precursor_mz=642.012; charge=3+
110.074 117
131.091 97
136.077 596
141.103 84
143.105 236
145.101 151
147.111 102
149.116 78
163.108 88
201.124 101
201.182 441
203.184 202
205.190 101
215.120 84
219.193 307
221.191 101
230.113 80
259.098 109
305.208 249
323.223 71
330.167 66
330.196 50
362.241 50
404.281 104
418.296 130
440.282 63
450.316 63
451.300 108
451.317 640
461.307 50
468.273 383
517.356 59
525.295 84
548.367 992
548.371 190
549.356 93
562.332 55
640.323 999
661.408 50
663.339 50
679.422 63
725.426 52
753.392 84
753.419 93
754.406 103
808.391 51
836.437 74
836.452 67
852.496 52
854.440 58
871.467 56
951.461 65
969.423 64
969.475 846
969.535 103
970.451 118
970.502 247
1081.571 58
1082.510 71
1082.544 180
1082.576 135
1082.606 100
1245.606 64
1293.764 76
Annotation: 136.077: imm. Y, 330.167: int. DIT, 440.282: a1, 451.317: y1, 468.273: b1, 525.295: b2, 548.371: y2, 640.323: b3, 679.422: y3, 753.419: b4, 836.452: b5-H2O, 854.440: b5, 951.461: b6-H2O, 969.475: b6, 1082.576: b7, 1245.606: b8
Best candidate: [iTRAQ8plex]-YGDITDLYMPK[iTRAQ8plex]
Estimated confidence: confident
Mods: an iTRAQ 8-plex tag on the N-terminus and an iTRAQ 8-plex tag on K11 | Formula: C74[13C]14H138N18[15N]2O25S | Calculated mass: 1923.0273 Da | Intensity explained: 42% | Bond coverage: 10 of 10 | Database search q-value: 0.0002

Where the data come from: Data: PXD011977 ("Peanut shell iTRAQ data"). This sample is of Arachis hypogaea origin. Sample details: run type: fraction series; material: shell; extract: high-pH reversed-phase peptide fraction; itraq channels: mixed treatment conditions. The protein sample was treated with trypsin for digestion. Measurements were performed with TripleTOF 5600 as the instrument.